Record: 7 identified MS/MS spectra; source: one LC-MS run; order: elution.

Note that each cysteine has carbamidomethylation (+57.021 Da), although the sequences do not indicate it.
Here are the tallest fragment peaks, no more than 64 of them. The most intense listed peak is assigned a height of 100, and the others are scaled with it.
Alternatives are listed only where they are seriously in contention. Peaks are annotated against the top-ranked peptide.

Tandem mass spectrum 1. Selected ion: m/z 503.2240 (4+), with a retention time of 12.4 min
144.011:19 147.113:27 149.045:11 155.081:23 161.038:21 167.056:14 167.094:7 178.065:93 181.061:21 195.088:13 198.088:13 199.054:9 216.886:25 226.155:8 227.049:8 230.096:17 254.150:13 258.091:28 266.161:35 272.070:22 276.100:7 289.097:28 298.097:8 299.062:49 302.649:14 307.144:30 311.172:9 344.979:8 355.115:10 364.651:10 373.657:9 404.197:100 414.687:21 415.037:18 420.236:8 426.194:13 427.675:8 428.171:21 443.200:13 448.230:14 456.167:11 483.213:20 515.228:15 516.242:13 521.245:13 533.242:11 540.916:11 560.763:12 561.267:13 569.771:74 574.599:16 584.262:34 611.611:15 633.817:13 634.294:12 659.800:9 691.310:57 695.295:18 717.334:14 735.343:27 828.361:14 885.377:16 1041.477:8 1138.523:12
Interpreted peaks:
* 147.113 = y(1)+ +K
* 307.144 = y(2)+ +C
* 404.197 = y(3)+ +P
* 533.242 = y(4)+ +E
* 634.294 = y(5)+ +T
* 691.310 = y(6)+ +G
* 828.361 = y(7)+ +H
* 414.687 = y(7)++
* 885.377 = y(8)+ +G
* 443.200 = y(8)++
* 1041.477 = y(10)+ +GV
* 521.245 = y(10)++
* 1138.523 = y(11)+ +P
* 569.771 = y(11)++
* 633.817 = y(12)++ +K
* 540.916 = y(15)+++ +GCH
* 574.599 = y(16)+++ +T
* 289.097 = b(2)+ +CQ
* 515.228 = y(4)-H2O+
* 560.763 = y(11)-H2O++
* 272.070 = b(2)-NH3+
* 427.675 = b(7)-H2O++
* 428.171 = b(7)-NH3++
* 155.081 = PG internal
* 167.094 = GH-CO internal
* 195.088 = GH internal
* 226.155 = KP internal
* 230.096 = PC-CO internal
* 254.150 = PGV internal
* 258.091 = PC internal
* 266.161 = HK internal
* 298.097 = CH internal
* 311.172 = PGVG internal
* 420.236 = HKPG internal
* 426.194 = CHK internal
* 448.230 = PGVGH internal
* 456.167 = TGCH internal
* 483.213 = GCHK internal
* 561.267 = y(11)-H2O++ M+1
Candidate peptides:
* CQTGCHKPGVGHGTEPCK, almost certain
Mods: only the fixed ones
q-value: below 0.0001
Species: Echinococcus multilocularis

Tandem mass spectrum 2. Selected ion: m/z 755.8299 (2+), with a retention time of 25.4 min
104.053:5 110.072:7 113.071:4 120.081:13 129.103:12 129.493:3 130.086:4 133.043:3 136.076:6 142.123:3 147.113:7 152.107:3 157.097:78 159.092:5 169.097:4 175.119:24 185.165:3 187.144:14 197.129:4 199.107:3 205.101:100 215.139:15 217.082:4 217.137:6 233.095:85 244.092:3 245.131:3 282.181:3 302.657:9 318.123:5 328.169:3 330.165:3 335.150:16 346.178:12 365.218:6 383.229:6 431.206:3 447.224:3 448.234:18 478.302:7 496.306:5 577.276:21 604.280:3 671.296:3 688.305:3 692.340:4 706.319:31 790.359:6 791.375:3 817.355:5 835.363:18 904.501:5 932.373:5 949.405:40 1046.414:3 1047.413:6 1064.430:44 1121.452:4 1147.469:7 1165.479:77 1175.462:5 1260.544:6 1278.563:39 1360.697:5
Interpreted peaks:
* 175.119 = y(1)+ +R
* 335.150 = y(2)+ +C
* 448.234 = y(3)+ +L
* 577.276 = y(4)+ +E
* 706.319 = y(5)+ +E
* 835.363 = y(6)+ +E
* 949.405 = y(7)+ +N
* 1064.430 = y(8)+ +D
* 1165.479 = y(9)+ +T
* 1278.563 = y(10)+ +L
* 233.095 = b(2)+ +TM
* 346.178 = b(3)+ +L
* 447.224 = b(4)+ +T
* 318.123 = y(2)-NH3+
* 431.206 = y(3)-NH3+
* 688.305 = y(5)-H2O+
* 817.355 = y(6)-H2O+
* 932.373 = y(7)-NH3+
* 1047.413 = y(8)-NH3+
* 1147.469 = y(9)-H2O+
* 1260.544 = y(10)-H2O+
* 328.169 = b(3)-H2O+
* 205.101 = a(2)+
* 187.144 = LT-CO internal
* 197.129 = LT-H2O internal
* 215.139 = LT internal
* 217.082 = TD internal
* 217.137 = ML-CO internal
* 244.092 = NE internal
* 245.131 = ML internal
* 330.165 = LTD internal
* 104.053 = imm. M
* 133.043 = imm. C(cam)
Candidate peptides:
* TMLTDNEEELCR, almost certain
Mods: only the fixed ones
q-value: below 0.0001
Species: Echinococcus multilocularis

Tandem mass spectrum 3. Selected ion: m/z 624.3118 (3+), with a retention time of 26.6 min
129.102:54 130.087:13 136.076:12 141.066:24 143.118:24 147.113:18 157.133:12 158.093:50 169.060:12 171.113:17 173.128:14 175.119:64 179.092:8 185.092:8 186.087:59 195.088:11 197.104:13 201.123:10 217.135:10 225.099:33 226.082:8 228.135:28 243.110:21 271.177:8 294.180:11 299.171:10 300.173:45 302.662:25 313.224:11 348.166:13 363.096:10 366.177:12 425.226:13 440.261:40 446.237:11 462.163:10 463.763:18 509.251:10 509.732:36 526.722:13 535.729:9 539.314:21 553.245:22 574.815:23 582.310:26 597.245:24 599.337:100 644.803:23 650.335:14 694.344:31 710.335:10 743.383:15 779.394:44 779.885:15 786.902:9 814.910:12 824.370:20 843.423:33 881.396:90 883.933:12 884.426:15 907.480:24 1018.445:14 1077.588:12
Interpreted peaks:
* 175.119 = y(1)+ +R
* 599.337 = y(5)+
* 300.173 = y(5)++
* 463.763 = y(8)++ +VID
* 644.803 = y(11)++ +SCD
* 694.344 = y(12)++ +V
* 779.394 = y(14)++ +GL
* 814.910 = y(15)++ +A
* 843.423 = y(16)++ +G
* 186.087 = b(2)+ +NA
* 243.110 = b(3)+ +G
* 582.310 = y(5)-NH3+
* 169.060 = b(2)-NH3+
* 225.099 = b(3)-H2O+
* 226.082 = b(3)-NH3+
* 158.093 = a(2)+
* 143.118 = GL-CO internal
* 171.113 = GL internal
* 299.171 = GAGL internal
* 363.096 = SCD internal
* 425.226 = PNGR internal
* 462.163 = VSCD internal
Candidate peptides:
* NAGAGLVSCDVIDPNGRR, highly likely
Mods: only the fixed ones
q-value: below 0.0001
Species: Echinococcus multilocularis

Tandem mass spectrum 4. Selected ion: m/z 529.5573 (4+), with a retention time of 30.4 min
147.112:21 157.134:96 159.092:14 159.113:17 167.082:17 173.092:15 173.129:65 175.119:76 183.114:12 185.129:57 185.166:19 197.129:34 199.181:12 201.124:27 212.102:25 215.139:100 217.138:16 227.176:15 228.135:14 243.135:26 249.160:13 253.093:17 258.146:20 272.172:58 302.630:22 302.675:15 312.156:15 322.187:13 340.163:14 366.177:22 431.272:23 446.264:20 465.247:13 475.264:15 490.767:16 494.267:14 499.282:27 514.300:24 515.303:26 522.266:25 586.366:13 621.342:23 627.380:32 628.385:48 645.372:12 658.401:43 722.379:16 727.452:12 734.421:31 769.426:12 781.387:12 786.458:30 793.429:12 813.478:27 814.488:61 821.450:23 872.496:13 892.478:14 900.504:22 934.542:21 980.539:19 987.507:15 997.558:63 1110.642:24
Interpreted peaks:
* 175.119 = y(1)+ +R
* 431.272 = y(3)+ +QK
* 658.401 = y(5)+ +QV
* 786.458 = y(6)+ +Q
* 900.504 = y(7)+ +N
* 997.558 = y(8)+ +P
* 499.282 = y(8)++
* 1110.642 = y(9)+ +L
* 185.129 = b(2)+ +LA
* 793.429 = b(8)+
* 769.426 = y(6)-NH3+
* 980.539 = y(8)-NH3+
* 490.767 = y(8)-NH3++
* 157.134 = a(2)+
* 258.146 = SLG internal
* 340.163 = PNQ internal
* 366.177 = DHL internal
* 465.247 = VDHL internal
Candidate peptides:
* LASLGVDHLVLPNQQVQKR, almost certain
Mods: none
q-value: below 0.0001
Species: Echinococcus multilocularis

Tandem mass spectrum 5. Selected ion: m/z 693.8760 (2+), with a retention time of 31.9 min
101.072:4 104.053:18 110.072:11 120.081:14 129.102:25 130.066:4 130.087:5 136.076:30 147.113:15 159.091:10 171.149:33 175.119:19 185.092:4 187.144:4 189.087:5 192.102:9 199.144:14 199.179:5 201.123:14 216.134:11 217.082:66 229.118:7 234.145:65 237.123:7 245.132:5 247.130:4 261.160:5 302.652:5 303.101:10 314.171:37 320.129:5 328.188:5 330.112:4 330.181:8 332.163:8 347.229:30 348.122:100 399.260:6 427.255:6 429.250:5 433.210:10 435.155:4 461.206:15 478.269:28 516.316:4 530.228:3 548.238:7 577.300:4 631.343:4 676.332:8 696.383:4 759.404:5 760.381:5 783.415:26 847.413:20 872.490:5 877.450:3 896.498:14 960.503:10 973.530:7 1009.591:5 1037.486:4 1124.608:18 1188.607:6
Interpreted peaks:
* 175.119 = y(1)+ +R
* 760.381 = y(5)+
* 847.413 = y(6)+ +S
* 960.503 = y(7)+ +I
* 1188.607 = y(9)+ +DL
* 199.144 = b(2)+ +VV
* 314.171 = b(3)+ +D
* 427.255 = b(4)+ +L
* 696.383 = y(5)-CH4SO+
* 783.415 = y(6)-CH4SO+
* 896.498 = y(7)-CH4SO+
* 1124.608 = y(9)-CH4SO+
* 171.149 = a(2)+
* 399.260 = a(4)+
* 328.188 = VDL internal
* 104.053 = imm. M
* 120.081 = imm. F
* 136.076 = imm. Y
Candidate peptides:
* VVDLISYM(+15.99)FKR, almost certain
Mods: oxidation on M8
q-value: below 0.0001
Species: Echinococcus multilocularis
Probable co-eluting peptide: WTQTLQDLEVR, charge 2, m/z 694.86; its peaks: y(4)+ 516.316, y(5)+ 631.343, y(6)+ 759.404, y(8)+ 973.530

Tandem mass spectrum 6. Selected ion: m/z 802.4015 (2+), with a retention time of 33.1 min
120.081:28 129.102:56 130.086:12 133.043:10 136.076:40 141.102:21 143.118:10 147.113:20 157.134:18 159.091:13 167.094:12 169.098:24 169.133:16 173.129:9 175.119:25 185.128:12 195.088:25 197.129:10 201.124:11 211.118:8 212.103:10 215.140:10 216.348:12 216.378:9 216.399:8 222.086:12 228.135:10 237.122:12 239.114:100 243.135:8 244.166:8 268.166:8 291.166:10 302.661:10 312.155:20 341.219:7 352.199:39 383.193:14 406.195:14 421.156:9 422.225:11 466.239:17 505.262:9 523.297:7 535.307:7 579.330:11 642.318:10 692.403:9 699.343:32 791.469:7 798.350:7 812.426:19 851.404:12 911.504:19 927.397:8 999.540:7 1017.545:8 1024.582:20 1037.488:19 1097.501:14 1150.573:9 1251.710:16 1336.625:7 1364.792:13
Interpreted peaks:
* 147.113 = y(1)+ +K
* 422.225 = y(4)+ +SST
* 535.307 = y(5)+ +I
* 851.404 = y(8)+ +NSD
* 1037.488 = y(9)+ +W
* 1150.573 = y(10)+ +L
* 1336.625 = y(12)+ +DA
* 169.098 = b(2)+ +AP
* 268.166 = b(3)+ +V
* 383.193 = b(4)+ +D
* 129.102 = y(1)-H2O+
* 130.086 = y(1)-NH3+
* 141.102 = a(2)+
* 159.091 = imm. W
Candidate peptides:
* APVDALWNSDISSTK, almost certain
Mods: none
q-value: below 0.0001
Species: Echinococcus multilocularis

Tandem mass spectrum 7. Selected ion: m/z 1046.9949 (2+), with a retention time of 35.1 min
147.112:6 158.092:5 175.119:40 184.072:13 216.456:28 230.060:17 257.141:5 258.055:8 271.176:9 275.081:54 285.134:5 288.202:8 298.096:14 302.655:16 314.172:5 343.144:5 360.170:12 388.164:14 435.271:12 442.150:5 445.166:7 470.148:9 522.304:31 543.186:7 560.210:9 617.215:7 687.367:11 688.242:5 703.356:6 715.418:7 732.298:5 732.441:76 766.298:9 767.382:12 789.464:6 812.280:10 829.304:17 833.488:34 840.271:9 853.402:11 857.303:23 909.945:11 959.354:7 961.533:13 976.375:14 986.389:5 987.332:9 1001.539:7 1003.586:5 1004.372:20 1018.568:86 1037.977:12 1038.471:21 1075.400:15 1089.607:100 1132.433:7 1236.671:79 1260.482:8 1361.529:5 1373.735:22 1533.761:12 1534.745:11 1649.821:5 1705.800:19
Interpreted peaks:
* 175.119 = y(1)+ +R
* 288.202 = y(2)+ +I
* 435.271 = y(3)+ +F
* 522.304 = y(4)+ +S
* 732.441 = y(6)+ +PI
* 833.488 = y(7)+ +T
* 961.533 = y(8)+ +Q
* 1018.568 = y(9)+ +G
* 1089.607 = y(10)+ +A
* 1236.671 = y(11)+ +F
* 1373.735 = y(12)+ +H
* 687.367 = y(12)++
* 1533.761 = y(13)+ +C
* 767.382 = y(13)++
* 1705.800 = y(15)+ +GD
* 853.402 = y(15)++
* 909.945 = y(16)++ +I
* 275.081 = b(2)+ +CN
* 388.164 = b(3)+ +I
* 560.210 = b(5)+ +GD
* 857.303 = b(7)+ +CH
* 1004.372 = b(8)+ +F
* 1075.400 = b(9)+ +A
* 1132.433 = b(10)+ +G
* 1260.482 = b(11)+ +Q
* 1361.529 = b(12)+ +T
* 158.092 = y(1)-NH3+
* 271.176 = y(2)-NH3+
* 715.418 = y(6)-NH3+
* 1001.539 = y(9)-NH3+
* 258.055 = b(2)-NH3+
* 543.186 = b(5)-NH3+
* 840.271 = b(7)-NH3+
* 987.332 = b(8)-NH3+
* 360.170 = a(3)+
* 829.304 = a(7)+
* 976.375 = a(8)+
* 1037.977 = precursor-H2O++
* 1038.471 = precursor-NH3++
* 257.141 = HF-CO internal
* 285.134 = HF internal
* 298.096 = CH internal
* 445.166 = CHF internal
Candidate peptides:
* CNIGDCHFAGQTPISFIR, highly likely
Mods: only the fixed ones
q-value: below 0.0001
Species: Echinococcus multilocularis

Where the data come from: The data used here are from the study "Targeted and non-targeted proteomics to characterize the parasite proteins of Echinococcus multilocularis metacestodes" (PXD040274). The sample derives from Echinococcus multilocularis. Sample conditions: material: metacestode vesicle tissue; method: nanoLC C18, Q Exactive, data-dependent label-free. Proteins were proteolysed with trypsin. Fragmentation technique: HCD.